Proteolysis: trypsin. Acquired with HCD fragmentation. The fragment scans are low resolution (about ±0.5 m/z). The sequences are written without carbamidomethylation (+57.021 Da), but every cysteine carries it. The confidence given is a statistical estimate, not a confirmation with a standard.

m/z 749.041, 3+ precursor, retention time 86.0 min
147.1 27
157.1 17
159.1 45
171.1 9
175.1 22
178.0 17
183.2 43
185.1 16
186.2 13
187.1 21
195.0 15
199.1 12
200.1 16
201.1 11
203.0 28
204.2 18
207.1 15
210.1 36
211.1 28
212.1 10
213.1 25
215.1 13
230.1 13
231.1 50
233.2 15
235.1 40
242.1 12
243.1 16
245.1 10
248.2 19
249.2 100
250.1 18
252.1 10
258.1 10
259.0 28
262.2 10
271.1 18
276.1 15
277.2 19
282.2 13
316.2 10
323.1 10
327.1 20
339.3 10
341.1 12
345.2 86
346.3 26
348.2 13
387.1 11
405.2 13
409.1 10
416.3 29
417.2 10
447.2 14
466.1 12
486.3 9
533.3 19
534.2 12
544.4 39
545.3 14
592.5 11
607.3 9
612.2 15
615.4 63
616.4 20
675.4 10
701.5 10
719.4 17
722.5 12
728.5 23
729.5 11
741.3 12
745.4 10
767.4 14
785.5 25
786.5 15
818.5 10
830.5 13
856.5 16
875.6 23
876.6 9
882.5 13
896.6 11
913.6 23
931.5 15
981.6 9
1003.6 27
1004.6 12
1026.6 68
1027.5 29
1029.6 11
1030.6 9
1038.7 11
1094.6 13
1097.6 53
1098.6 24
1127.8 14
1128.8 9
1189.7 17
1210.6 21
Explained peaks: y1 (147.1) | imm W (159.1) | y2-NH3 (231.1) | y2 (248.2) | a2 (249.2) | b2 (277.2) | y3 (345.2) | y4 (416.3) | y4 M+1 (417.2) | y6 (544.4) | y6 M+1 (545.3) | y7 (615.4) | y7 M+1 (616.4) | y8 (728.5) | y8 M+1 (729.5) | b7-H2O (818.5) | y15^2 (830.5) | y10 (1038.7)
Peptide: EFPDPHLGQWYFIAGAAPTK
Conf.: firm, 99%
Chemical formula: C108H149N25O28
Calculated mass: 2244.1004 Da
Bond coverage: 10 of 19
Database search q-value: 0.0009
Observed mass: 2244.101 Da
Order taken from the database: E1-F2, P3-P5, H6-W10, Y11-F12, G15-A16